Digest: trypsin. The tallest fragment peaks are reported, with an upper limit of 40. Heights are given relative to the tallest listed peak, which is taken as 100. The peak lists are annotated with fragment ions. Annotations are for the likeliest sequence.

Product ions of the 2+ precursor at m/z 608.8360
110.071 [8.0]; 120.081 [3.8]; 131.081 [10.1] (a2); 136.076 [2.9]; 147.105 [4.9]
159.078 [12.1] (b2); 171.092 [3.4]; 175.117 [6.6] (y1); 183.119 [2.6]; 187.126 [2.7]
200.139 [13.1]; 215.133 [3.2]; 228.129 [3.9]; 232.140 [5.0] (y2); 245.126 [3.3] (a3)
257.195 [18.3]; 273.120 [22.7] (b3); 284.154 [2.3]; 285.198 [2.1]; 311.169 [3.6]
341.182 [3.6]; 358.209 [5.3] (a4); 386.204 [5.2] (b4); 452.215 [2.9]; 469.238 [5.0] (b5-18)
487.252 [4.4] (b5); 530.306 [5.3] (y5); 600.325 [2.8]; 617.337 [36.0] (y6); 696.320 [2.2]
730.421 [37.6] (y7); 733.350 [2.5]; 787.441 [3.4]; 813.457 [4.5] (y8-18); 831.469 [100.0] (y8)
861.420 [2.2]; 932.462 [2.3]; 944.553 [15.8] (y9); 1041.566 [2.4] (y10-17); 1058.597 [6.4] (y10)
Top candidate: SANITISNAIGR 0.99
Formula: C50H89N17O18
Matched intensity: 75%
Bonds covered: 8 of 11
Observed mass: 1215.657 Da
Residues whose order the peaks leave open: S1-A2, N8-I10